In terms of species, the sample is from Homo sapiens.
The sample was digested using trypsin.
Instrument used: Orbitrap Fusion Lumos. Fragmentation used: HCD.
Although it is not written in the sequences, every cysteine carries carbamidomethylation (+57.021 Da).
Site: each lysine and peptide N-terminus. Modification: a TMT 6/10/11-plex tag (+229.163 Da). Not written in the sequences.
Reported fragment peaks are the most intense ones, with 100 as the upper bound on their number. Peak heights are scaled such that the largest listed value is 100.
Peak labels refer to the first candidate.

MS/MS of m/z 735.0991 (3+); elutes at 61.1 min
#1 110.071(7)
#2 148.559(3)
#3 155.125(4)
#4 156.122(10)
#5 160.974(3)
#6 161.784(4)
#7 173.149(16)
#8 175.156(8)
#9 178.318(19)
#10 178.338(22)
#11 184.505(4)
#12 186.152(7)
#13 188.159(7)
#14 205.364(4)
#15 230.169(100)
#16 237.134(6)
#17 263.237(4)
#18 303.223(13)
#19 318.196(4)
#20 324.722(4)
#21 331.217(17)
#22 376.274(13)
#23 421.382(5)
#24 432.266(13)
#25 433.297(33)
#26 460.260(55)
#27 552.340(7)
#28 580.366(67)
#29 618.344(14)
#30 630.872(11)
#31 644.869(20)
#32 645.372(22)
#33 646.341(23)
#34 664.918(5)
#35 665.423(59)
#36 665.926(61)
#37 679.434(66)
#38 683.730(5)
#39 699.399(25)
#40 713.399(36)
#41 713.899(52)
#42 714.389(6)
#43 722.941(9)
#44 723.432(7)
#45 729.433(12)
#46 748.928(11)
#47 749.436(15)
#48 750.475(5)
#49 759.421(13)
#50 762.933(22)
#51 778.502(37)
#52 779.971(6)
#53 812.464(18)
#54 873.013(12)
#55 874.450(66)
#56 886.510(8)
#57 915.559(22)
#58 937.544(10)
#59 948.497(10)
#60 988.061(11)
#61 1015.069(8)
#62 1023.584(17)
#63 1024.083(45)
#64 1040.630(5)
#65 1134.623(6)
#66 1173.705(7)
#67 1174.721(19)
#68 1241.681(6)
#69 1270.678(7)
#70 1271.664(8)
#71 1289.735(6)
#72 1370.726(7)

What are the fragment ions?
y1 376.274
y2 433.297
y3 580.366
y4 679.434
y5 778.502
y6 915.559
y8++ 665.423
y9++ 722.941
b1 331.217
b2 460.260
b3 646.341
b4 759.421
b5 874.450
b7++ 644.869
b8++ 713.399
b9++ 762.933
b10++ 812.464
a1 303.223
a2 432.266
a3 618.344
HV internal 237.134
immonium H 110.071
intact tag 230.169
b7++ isotope 645.372
y8++ isotope 665.926
b8++ isotope 713.899

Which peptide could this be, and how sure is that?
TEWLDGKHVVFGK
Reliability: secure, 99%

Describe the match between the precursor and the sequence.
The m/z should be 735.0996 in theory, so the error is -0.7 ppm.

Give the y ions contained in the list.
y1, y2, y3, y4, y5, y6, y8 and y9.